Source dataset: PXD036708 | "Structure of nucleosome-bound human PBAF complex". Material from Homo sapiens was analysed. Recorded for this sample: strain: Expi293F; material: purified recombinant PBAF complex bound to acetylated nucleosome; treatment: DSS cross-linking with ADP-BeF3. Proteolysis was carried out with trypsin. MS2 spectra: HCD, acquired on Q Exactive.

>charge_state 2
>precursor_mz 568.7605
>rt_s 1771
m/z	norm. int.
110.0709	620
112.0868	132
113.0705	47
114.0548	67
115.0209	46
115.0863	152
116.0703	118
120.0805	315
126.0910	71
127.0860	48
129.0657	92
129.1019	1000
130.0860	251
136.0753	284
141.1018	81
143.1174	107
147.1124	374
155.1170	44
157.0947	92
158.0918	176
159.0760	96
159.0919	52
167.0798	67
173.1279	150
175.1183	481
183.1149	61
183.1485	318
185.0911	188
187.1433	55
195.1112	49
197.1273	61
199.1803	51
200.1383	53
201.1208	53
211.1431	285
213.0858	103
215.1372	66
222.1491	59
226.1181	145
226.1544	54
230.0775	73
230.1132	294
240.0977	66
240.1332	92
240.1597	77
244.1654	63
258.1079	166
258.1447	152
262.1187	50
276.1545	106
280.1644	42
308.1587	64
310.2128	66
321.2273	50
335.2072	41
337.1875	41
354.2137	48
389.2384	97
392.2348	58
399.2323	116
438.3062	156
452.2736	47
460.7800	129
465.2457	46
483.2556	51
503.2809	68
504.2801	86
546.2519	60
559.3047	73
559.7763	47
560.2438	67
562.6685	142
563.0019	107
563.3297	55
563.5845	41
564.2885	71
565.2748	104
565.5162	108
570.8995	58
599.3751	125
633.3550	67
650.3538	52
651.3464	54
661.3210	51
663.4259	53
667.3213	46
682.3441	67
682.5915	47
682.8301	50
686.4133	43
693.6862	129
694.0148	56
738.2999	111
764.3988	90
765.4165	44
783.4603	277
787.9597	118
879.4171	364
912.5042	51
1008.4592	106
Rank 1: [Carbamidomethyl]-AEDNFNLEK
Estimated probability: 0.75
Other contenders: AE[Carbamidomethyl]DNFNLEK [0.05]; anything else [0.20]
Peak annotations, assuming the first:
* 120.0805 = imm(F)
* 129.0657 = b_1
* 129.1019 = y_1-H2O
* 130.0860 = y_1-NH3
* 147.1124 = y_1
* 230.1132 = a_2
* 240.0977 = b_2-H2O
* 258.1079 = b_2
* 258.1447 = y_2-H2O
* 276.1545 = y_2
* 389.2384 = y_3
* 503.2809 = y_4
* 560.2438 = precursor-NH3 2+
* 650.3538 = y_5
* 764.3988 = y_6
* 879.4171 = y_7
* 1008.4592 = y_8